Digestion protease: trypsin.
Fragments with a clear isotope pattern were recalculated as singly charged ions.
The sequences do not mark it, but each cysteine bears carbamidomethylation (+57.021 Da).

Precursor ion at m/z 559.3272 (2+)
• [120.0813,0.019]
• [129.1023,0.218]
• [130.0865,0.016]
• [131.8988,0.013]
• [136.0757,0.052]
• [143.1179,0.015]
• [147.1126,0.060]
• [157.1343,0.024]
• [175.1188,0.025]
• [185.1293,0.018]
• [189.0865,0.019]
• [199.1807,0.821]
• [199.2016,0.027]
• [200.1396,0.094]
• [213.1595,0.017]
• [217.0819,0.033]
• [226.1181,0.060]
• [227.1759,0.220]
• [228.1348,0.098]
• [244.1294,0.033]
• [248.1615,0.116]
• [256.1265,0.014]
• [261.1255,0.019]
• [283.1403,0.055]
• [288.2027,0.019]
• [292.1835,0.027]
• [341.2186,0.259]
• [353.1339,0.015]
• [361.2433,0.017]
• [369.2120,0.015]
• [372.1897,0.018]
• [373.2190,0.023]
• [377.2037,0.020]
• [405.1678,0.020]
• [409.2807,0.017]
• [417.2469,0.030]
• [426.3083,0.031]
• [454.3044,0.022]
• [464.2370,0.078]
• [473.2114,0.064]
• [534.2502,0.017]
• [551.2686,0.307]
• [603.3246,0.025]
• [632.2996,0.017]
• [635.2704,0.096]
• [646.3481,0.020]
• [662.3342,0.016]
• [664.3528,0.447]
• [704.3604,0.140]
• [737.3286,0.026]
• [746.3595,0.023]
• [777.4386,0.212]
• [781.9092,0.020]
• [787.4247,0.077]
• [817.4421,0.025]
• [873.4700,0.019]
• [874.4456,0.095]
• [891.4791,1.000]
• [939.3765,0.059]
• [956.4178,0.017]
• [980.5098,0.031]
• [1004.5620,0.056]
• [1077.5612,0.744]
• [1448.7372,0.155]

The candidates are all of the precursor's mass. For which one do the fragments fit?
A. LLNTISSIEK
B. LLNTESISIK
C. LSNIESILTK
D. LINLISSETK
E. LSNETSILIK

Candidate D.

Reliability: 99%
Explained peaks: y8 at 891.4791; a2 at 199.1807; y6 at 664.3528; y5 at 551.2686; b3 at 341.2186; b2 at 227.1759; y1-18 at 129.1023; y7 at 777.4386; y2 at 248.1615; int(IN) at 228.1348; y8-17 at 874.4456; int(IN-28) at 200.1396; y4 at 464.2370; y1 at 147.1126; y9 at 1004.5620; int(SE) at 217.0819; a4 at 426.3083; b4 at 454.3044; y3 at 377.2037; y6-18 at 646.3481; y8-18 at 873.4700; int(SE-28) at 189.0865; y1-17 at 130.0865